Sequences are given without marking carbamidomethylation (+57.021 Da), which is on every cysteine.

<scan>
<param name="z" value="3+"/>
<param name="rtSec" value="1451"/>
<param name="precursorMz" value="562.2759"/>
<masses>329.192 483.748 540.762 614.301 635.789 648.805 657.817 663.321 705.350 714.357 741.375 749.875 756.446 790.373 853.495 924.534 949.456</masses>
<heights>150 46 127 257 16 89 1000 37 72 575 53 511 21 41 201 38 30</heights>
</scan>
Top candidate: DAALSFNGTQYEGRR
Match confidence: fairly high, 90%
Alternatives: none found
Calculated monoisotopic mass: 1683.7965 Da
Intensity explained: 84%
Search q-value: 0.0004
Order not fixed by the main ion series: D1-A2, G8-R15
Labelled peaks:
ion	m/z
y8^2	483.748
y9^2	540.762
y10^2	614.301
y11-H2O^2	648.805
y11^2	657.817
y5-NH3	663.321
y12-H2O^2	705.350
y12^2	714.357
y13^2	749.875
y8-NH3	949.456

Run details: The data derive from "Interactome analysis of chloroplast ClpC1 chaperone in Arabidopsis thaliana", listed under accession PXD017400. The analysed material came from Arabidopsis thaliana. Experimental condition: material: rosette leaf, StrepTactin affinity eluate. Digestion: trypsin. Source instrument: Q Exactive.